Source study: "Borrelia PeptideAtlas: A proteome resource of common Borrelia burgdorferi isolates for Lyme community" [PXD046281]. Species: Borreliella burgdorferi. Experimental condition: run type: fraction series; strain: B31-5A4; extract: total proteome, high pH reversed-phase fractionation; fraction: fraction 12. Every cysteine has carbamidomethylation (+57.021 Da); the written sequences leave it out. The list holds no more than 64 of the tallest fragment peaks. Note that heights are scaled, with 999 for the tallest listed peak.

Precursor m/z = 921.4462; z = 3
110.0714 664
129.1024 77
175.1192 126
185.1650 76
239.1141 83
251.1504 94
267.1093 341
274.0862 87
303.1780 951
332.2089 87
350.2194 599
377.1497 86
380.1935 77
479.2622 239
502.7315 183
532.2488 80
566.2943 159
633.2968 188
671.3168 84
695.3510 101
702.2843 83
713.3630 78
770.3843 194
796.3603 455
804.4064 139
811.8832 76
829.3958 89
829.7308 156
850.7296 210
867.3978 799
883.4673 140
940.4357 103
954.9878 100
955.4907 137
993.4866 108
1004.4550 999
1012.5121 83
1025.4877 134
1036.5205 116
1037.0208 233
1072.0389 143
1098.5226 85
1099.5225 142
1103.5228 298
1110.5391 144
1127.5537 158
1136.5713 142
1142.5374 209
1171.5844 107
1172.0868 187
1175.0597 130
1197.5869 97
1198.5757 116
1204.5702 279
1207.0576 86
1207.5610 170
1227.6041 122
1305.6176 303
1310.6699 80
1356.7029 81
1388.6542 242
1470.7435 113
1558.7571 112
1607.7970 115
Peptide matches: {"VLHESFGIEQGLM(+15.99)TTVHAYTNDQR": "almost certain"}
PTMs: oxidation on M13 | Elemental formula: C119H184N34O40S | Calculated mass: 2761.3130 Da | Error: +1.4 ppm | Intensity explained: 78% | Bonds covered: 21 of 23 | Neutral mass: 2761.317 Da
Identified fragments: y8 at 1004.4550, y2 at 303.1780, y7 at 867.3978, imm(H) at 110.0714, b3 at 350.2194, y6 at 796.3603, internal-HE at 267.1093, y11 at 1305.6176, y9 at 1103.5228, y10 at 1204.5702, y12-64 at 1388.6542, b4 at 479.2622, y22^3+ at 850.7296, y20^2+ at 1142.5374, b7 at 770.3843, y5 at 633.2968, y8^2+ at 502.7315, y21^2+ iso1 at 1207.5610, b5 at 566.2943, y20-64^2+ at 1110.5391, b8 at 883.4673, y18^2+ at 1025.4877, y21-64^2+ at 1175.0597, y1 at 175.1192, b11 iso1 at 1198.5757, b14 at 1558.7571, y18-64^2+ at 993.4866, y16^2+ at 940.4357, b6-18 at 695.3510, b11 at 1197.5869, internal-LH at 251.1504, b3-18 at 332.2089, y21^2+ at 1207.0576, b9 at 1012.5121, internal-HE-28 at 239.1141, y4 at 532.2488, b12 at 1310.6699, b6 at 713.3630, internal-LHE at 380.1935, y14^2+ at 811.8832, a2 at 185.1650